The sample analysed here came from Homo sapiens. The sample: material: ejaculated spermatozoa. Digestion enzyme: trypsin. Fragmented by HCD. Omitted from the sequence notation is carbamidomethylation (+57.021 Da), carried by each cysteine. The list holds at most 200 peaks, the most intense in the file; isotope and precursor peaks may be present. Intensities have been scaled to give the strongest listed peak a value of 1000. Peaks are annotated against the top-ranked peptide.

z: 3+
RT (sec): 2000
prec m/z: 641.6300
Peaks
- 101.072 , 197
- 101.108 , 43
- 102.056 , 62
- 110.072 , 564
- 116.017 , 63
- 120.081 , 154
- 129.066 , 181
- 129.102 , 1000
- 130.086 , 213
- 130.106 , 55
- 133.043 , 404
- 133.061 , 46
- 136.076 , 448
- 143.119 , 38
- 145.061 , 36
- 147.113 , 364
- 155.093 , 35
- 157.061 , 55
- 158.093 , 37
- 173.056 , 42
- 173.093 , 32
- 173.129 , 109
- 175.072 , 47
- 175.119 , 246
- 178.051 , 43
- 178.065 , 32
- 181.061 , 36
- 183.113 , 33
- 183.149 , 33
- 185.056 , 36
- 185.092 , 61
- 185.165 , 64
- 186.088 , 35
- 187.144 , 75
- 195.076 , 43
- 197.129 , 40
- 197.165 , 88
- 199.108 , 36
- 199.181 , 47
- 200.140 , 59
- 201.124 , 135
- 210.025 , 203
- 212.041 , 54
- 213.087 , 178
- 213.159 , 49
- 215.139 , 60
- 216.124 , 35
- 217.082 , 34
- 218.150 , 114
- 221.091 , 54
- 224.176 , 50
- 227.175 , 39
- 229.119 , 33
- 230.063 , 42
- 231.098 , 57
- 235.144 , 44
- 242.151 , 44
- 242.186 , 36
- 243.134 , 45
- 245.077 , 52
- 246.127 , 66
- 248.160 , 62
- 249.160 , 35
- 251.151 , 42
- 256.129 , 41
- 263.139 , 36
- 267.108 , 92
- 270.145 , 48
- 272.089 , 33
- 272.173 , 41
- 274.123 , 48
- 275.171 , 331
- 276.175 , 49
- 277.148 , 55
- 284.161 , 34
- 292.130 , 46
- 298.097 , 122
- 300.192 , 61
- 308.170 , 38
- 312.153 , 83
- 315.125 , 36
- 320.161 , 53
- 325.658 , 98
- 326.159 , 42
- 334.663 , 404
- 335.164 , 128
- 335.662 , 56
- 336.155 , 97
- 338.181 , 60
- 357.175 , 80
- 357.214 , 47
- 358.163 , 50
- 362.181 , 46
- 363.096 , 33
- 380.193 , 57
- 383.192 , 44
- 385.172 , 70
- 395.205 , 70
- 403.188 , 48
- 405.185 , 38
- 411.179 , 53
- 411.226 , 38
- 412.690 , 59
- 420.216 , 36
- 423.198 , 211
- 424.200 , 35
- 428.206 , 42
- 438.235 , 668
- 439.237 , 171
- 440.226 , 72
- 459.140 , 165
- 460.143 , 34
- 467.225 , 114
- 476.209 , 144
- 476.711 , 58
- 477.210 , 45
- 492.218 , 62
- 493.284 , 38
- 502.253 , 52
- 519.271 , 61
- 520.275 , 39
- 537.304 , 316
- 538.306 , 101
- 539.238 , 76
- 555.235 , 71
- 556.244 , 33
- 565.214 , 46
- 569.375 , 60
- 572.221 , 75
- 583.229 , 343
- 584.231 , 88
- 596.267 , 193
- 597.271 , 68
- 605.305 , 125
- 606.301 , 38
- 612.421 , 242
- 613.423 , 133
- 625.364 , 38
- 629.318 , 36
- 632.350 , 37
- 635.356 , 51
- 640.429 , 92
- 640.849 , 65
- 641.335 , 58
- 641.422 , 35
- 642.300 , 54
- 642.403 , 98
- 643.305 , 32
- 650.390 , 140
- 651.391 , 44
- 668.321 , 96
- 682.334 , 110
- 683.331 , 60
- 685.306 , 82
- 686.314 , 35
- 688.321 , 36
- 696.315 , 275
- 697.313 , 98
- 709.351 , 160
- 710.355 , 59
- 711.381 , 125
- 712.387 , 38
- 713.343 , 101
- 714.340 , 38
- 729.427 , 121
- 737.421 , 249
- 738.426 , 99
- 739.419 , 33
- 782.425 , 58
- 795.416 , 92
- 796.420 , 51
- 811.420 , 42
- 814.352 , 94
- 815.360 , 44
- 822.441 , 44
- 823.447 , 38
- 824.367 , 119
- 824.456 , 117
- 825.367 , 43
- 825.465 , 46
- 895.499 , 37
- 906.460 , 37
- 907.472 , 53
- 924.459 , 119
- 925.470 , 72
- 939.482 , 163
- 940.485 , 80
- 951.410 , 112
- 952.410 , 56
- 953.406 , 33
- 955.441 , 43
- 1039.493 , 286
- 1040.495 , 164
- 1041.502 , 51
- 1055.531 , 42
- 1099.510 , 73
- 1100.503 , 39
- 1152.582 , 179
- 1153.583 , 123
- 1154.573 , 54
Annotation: y(1) 147.11, y(2) 218.15, y(3) 275.17, y(4) 438.24, y(5) 537.30, y(6) 650.39, y(7) 737.42, y(8) 824.46, y(9) 939.48, y(10) 1099.51, b(2) 173.06, b(4) 423.20, b(5) 583.23, b(6) 696.32, b(7) 824.37, b(7)^2 412.69, y(1)-H2O 129.10, y(1)-NH3 130.09, y(2)-H2O 200.14, y(2)-NH3 201.12, b(4)-H2O 405.19, b(5)-H2O 565.21, a(2) 145.06, a(4) 395.21, a(5) 555.24, a(6) 668.32, internal-YGA 292.13, internal-SLV 300.19, internal-GIH 308.17, internal-VYG 320.16, internal-CN[+0.9840]S 363.10, internal-IHC 411.18, internal-HCLQ 539.24, immonium Q 101.07, immonium K 101.11, immonium H 110.07, immonium C(cam) 133.04, immonium Y 136.08, y(1)-H2O isotope 130.11, y(3) isotope 276.18, b(4) isotope 424.20, y(4) isotope 439.24, y(5) isotope 538.31, b(5) isotope 584.23, y(6) isotope 651.39, b(6) isotope 697.31, y(7) isotope 738.43, b(7) isotope 825.37, y(8) isotope 825.47, y(9) isotope 940.49
Peptide: DGIHCLQCN[+0.9840]SSLVYGAK
ID confidence: 0.99
Other contenders: none
PTMs: deamidation on N9 | Theoretical neutral mass: 1921.8662 Da | Error: +1.0 ppm | Cleavages seen: 14 of 16 | Source protein: Zona pellucida-binding protein 1 (ZPBP, Q9BS86) | Species: Homo sapiens | Residues whose order the peaks leave open: D1-G2, I3-H4